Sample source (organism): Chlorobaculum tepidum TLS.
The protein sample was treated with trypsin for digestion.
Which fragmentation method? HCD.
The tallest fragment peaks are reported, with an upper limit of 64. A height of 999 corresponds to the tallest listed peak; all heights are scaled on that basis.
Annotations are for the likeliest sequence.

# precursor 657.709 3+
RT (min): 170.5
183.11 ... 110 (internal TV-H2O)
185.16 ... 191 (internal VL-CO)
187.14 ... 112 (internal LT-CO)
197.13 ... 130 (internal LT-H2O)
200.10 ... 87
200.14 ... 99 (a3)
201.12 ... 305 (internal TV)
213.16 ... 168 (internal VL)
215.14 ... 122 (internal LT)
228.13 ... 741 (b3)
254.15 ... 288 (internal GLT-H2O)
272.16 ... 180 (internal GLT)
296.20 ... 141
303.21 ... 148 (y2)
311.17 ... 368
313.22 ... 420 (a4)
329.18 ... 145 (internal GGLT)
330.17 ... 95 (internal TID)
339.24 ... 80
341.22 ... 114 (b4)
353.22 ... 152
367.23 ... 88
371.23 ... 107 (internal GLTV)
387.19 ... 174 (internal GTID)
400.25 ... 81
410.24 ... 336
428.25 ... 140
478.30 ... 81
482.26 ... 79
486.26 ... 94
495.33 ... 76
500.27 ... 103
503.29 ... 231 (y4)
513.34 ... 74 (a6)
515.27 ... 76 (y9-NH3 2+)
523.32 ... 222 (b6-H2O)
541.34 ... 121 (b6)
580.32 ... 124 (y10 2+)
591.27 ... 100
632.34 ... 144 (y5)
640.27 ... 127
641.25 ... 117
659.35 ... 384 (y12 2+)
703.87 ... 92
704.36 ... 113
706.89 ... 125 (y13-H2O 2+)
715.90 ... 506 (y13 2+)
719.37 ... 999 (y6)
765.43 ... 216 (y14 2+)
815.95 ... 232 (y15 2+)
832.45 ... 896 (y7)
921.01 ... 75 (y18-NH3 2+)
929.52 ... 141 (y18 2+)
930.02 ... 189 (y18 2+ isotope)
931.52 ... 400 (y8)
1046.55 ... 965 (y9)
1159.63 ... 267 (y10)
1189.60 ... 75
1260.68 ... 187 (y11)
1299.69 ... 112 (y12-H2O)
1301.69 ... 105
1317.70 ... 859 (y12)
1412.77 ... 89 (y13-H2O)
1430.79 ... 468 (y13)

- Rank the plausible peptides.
  IGGLTVLGTIDVISEAERK [99%]

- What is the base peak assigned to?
  That's y6 at m/z 719.37, in other words the last 6 residues (SEAERK), charge 1+.

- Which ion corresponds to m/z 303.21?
  The identity of the m/z 303.21 peak is y2: the last 2 residues (RK), charge 1+.

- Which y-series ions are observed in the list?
  y2, y4, y5, y6, y7, y8, y9, y10, y11, y12, y13, y14, y15 and y18.

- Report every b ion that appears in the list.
  b3, b4 and b6.